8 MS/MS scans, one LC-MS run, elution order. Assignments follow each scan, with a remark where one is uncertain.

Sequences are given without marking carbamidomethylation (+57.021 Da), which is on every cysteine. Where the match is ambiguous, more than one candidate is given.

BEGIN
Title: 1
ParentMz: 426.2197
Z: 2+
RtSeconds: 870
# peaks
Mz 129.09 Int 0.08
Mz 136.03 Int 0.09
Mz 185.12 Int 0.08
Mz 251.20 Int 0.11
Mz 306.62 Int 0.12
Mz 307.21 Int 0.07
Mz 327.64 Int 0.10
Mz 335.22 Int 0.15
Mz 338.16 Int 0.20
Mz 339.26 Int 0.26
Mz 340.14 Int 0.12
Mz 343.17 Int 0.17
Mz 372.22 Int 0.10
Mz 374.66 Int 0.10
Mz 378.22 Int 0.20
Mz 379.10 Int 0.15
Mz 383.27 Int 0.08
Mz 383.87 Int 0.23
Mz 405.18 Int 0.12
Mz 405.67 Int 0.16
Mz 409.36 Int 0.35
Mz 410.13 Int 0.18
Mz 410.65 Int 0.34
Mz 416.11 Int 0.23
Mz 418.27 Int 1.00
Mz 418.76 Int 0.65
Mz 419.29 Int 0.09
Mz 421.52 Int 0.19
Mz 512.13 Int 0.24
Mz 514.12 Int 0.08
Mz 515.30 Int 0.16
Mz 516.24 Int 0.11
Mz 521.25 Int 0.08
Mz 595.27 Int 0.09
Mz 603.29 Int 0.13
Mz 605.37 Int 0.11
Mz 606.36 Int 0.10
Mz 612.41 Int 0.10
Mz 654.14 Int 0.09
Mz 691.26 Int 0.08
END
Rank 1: no peptide assigned

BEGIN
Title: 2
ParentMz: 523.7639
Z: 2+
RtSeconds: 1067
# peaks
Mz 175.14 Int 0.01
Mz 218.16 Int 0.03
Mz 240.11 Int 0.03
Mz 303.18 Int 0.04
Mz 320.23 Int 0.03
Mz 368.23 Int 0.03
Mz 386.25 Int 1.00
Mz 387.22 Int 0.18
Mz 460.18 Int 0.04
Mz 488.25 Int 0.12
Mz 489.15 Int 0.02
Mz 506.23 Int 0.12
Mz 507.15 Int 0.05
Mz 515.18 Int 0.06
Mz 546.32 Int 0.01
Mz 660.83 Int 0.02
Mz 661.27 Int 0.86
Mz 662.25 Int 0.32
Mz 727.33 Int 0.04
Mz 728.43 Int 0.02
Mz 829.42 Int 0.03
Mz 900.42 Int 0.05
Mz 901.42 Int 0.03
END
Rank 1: YRPEDPAAK (85%) / none of these (15%)
Explained peaks:
ion	m/z
y2	218.16
y4	386.25
y7	727.33
b2	320.23
b4	546.32
b5	661.27
b7	829.42
b8	900.42
y4-H2O	368.23
b2-NH3	303.18
y4 isotope	387.22
b5 isotope	662.25
b8 isotope	901.42

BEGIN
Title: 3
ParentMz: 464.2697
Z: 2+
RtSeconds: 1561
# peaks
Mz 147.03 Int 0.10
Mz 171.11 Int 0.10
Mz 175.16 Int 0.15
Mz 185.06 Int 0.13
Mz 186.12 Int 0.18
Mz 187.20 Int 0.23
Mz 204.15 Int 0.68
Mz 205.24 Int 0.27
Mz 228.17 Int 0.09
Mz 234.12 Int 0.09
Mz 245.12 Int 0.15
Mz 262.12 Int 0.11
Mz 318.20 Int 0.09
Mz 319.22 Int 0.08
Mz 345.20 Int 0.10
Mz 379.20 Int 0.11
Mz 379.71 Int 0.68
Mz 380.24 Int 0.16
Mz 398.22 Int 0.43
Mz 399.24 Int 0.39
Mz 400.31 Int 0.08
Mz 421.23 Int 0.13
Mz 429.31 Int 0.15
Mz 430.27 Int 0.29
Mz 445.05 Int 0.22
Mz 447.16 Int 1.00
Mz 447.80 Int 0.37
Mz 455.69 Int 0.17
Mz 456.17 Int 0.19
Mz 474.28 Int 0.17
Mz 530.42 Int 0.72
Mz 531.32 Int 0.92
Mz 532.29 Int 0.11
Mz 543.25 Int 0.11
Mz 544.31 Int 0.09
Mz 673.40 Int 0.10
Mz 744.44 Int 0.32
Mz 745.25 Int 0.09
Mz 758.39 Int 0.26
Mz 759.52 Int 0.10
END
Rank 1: no reliable match

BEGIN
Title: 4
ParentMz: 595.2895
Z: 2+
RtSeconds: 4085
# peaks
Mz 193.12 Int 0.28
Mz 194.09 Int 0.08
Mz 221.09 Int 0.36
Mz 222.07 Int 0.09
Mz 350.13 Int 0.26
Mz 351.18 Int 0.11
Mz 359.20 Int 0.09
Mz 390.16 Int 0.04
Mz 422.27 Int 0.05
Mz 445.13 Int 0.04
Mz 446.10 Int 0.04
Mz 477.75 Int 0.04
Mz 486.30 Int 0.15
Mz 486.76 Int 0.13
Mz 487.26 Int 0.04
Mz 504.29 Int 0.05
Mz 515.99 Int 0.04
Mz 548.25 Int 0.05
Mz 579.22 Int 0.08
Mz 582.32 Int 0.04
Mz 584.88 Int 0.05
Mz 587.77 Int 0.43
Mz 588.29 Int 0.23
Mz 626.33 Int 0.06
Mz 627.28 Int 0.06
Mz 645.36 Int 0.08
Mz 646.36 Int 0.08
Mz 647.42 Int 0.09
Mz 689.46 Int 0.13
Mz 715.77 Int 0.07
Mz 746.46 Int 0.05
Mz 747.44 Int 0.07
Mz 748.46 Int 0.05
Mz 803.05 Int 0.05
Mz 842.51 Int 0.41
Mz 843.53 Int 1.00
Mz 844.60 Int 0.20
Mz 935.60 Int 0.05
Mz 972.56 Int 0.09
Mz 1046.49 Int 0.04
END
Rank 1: VASEGGTIENGR (75%) / none of these (25%)
Explained peaks:
ion	m/z
y5	588.29
y6	689.46
y7	746.46
a4	359.20

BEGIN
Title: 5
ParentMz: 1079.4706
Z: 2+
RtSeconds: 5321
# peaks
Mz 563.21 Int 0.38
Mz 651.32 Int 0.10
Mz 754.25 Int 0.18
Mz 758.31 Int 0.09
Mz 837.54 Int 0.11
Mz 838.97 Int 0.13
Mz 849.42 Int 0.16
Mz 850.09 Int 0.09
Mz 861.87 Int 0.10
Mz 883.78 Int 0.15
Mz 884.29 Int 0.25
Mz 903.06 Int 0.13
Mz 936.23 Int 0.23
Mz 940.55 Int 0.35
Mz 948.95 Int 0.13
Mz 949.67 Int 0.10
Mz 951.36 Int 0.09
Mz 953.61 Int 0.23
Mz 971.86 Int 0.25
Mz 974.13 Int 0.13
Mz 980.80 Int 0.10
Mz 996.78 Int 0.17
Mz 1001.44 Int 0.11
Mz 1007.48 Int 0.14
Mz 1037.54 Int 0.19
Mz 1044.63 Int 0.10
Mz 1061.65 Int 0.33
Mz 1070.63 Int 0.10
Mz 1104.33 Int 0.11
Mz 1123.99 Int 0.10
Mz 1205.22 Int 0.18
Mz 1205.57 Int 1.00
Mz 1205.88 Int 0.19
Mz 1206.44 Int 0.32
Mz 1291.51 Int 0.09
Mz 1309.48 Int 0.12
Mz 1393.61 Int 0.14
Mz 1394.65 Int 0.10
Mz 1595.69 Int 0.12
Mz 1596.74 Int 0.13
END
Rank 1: no peptide assigned

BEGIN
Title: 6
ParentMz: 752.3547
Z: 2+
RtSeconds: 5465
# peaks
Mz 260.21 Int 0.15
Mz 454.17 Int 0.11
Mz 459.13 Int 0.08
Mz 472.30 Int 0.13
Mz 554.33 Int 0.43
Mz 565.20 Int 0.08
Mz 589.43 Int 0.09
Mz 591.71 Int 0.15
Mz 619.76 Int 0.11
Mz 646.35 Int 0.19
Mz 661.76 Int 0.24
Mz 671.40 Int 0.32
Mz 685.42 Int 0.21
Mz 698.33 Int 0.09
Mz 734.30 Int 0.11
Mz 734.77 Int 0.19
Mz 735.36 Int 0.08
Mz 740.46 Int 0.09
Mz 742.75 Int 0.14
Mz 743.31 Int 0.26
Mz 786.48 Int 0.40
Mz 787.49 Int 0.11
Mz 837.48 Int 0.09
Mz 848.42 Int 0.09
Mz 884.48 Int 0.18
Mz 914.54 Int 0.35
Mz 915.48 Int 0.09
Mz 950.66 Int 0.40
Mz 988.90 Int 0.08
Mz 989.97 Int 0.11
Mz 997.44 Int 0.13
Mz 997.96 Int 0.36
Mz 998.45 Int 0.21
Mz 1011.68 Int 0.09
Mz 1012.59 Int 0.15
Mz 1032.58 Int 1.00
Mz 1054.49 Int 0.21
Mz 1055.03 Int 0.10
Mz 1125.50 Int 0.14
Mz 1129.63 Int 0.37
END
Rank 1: EDLNPSYSFYIR (55%) / none of these (45%)
Explained peaks:
ion	m/z
y5	685.42
y6	848.42
y8	1032.58
b4	472.30
y7-H2O++	459.13
b4-H2O	454.17
precursor-H2O++	743.31

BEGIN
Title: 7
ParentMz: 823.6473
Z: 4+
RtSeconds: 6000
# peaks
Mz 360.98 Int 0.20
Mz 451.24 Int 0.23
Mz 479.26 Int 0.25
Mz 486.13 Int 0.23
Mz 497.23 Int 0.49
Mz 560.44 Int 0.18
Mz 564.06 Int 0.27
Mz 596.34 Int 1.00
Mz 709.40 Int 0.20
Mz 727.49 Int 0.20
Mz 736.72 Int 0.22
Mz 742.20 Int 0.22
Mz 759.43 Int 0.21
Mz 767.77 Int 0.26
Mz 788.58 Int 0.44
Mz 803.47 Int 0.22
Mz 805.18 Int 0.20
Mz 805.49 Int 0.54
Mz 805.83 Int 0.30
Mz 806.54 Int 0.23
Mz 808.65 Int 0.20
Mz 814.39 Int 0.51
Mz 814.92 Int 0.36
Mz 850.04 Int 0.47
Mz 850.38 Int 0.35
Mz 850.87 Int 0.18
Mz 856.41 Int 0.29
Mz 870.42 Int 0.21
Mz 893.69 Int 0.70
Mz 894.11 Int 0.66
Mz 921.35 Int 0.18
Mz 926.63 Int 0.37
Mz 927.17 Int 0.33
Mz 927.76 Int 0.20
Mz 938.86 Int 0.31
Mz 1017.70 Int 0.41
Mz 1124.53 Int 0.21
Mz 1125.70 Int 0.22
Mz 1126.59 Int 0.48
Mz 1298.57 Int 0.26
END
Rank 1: unknown

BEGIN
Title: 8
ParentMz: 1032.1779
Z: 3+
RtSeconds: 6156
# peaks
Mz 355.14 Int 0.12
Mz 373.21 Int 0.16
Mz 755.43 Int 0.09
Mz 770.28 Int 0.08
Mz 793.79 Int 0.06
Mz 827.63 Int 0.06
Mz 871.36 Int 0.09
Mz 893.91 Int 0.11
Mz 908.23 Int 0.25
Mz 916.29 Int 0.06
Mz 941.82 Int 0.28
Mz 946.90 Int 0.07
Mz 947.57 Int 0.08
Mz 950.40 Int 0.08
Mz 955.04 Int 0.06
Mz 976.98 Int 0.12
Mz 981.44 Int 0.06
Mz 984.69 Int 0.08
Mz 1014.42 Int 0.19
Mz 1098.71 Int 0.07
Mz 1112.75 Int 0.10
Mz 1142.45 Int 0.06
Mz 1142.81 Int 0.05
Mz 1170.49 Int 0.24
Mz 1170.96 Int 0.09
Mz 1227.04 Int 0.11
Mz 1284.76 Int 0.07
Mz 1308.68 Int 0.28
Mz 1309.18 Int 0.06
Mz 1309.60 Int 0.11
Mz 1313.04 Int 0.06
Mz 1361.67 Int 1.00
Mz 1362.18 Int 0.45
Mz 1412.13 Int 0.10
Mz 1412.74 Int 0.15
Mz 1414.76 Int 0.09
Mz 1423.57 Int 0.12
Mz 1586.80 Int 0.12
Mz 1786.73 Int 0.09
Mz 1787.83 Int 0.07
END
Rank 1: unassigned

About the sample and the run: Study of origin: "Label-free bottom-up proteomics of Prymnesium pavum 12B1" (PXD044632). Material from Prymnesium parvum was analysed. Recorded for this sample: strain: 12B1; material: lyophilized cell pellet; extract: tryptic peptides (urea/SDS lysate). The proteins had been digested by trypsin. Instrument: Orbitrap Fusion, CID. Fragment m/z values are accurate only to about 0.5.